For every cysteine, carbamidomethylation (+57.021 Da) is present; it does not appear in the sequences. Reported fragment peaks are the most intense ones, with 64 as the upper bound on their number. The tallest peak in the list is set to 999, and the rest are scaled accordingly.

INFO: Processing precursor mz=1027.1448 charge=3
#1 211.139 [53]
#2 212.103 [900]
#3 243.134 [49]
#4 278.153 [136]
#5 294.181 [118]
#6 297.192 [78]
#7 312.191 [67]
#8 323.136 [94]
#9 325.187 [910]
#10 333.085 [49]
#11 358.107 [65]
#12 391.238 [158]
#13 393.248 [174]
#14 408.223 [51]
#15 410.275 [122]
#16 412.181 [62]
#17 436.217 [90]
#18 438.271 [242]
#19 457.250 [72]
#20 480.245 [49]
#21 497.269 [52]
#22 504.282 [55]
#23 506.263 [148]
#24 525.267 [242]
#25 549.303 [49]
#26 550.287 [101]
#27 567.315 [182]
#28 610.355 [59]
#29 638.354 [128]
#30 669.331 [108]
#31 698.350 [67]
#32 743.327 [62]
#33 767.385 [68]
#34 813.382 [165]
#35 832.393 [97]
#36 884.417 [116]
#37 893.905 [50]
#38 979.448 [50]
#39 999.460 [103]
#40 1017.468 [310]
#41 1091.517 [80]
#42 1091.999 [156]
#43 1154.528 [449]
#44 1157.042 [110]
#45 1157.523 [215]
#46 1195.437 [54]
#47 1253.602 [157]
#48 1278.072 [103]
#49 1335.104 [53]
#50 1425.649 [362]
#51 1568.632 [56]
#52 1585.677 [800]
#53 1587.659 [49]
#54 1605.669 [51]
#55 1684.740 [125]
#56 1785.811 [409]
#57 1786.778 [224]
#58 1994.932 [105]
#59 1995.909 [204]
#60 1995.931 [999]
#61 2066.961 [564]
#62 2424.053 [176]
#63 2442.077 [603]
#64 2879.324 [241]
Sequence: AEPNLLEMDAPITVCGDVHGQYYDLMK (high, 99%)
Chemical formula: C134H207N33O44S3
Matched intensity: 78%
Cleavages seen: 20 of 26
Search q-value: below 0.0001
Precursor neutral mass: 3078.413 Da
Peak identities: {"212.103": "internal PN", "243.134": "internal LE", "278.153": "y2", "294.181": "internal PIT-18", "312.191": "internal PIT", "325.187": "internal PNL", "333.085": "internal CGD", "391.238": "y3", "412.181": "b4", "438.271": "internal PNLL", "497.269": "a5", "506.263": "y4", "525.267": "b5", "567.315": "internal PNLLE", "610.355": "a6", "638.354": "b6", "669.331": "y5", "698.350": "internal PNLLEM", "767.385": "b7", "832.393": "y6", "999.460": "y8-18", "1017.468": "y8", "1091.517": "y19^2", "1154.528": "y9", "1157.042": "y20^2", "1253.602": "y10", "1278.072": "y22^2", "1425.649": "y12", "1568.632": "y13-17", "1585.677": "y13", "1684.740": "y14", "1785.811": "y15", "1995.931": "y17", "2066.961": "y18", "2424.053": "y21-18", "2442.077": "y21", "2879.324": "y25"}

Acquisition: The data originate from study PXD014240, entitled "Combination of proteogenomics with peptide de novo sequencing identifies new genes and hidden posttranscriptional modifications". Taxonomy: Sordaria macrospora. Sample details: strain: R19027 (wild type); genotype: wild type; genome: PRJNA391581; material: mycelium; time: 7 days; medium: BMM liquid medium; method: trypsin digestion, pH 8. Protease: trypsin.